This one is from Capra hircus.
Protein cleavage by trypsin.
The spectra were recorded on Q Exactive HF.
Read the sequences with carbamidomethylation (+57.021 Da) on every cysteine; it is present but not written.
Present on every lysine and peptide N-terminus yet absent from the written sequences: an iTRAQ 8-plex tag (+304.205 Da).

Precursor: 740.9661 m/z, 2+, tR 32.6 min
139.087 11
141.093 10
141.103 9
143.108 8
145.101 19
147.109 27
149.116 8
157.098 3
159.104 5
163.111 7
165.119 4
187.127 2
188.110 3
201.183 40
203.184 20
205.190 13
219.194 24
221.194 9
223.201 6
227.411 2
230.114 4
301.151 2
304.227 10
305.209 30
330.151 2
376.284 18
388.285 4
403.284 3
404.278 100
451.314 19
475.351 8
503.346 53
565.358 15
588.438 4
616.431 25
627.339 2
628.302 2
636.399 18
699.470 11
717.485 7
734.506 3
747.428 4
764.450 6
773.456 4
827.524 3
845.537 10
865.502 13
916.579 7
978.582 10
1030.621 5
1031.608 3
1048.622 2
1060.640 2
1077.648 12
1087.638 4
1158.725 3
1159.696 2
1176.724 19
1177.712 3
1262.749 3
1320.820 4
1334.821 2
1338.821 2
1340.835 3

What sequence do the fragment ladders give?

At charge 2+, a precursor m/z of 740.9661 gives a neutral mass of 1479.918 Da.

From a start of water plus a proton (19.018), the y ions read from the C-terminal end:
y1 451.314: +432.296 = K(+304.21)
y2 565.358: +114.044 = N
y3 636.399: +71.041 = A
y4 764.450: +128.051 = Q
y5 865.502: +101.052 = T
y6 978.582: +113.080 = L/I
y7 1077.648: +99.066 = V
Delta (MH+ - last y): 403.28 = V with the terminal +304.21

b-ion ladder, read starting at the N-terminus, from a single proton (1.007):
b1 404.278: +403.271 = V with the terminal +304.21
b2 503.346: +99.068 = V
b3 616.431: +113.085 = L/I
b4 717.485: +101.054 = T
b5 845.537: +128.052 = Q
b6 916.579: +71.042 = A
b7 1030.621: +114.042 = N
From the last b ion to the whole peptide (MH+, less water): 432.29 = K(+304.21)

The sequence assigned to this spectrum is VVLTQANK, and its computed mass is 1479.923 Da. Telling L from I takes more than these masses.

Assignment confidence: 0.99
Identified fragments:
230.114: int TQ
301.151: int TQA
305.209: tag ion
376.284: a1
404.278: b1
451.314: y1
475.351: a2
503.346: b2
565.358: y2
588.438: a3
616.431: b3
636.399: y3
699.470: b4-H2O
717.485: b4
747.428: y4-NH3
764.450: y4
827.524: b5-H2O
845.537: b5
865.502: y5
916.579: b6
978.582: y6
1030.621: b7
1060.640: y7-NH3
1077.648: y7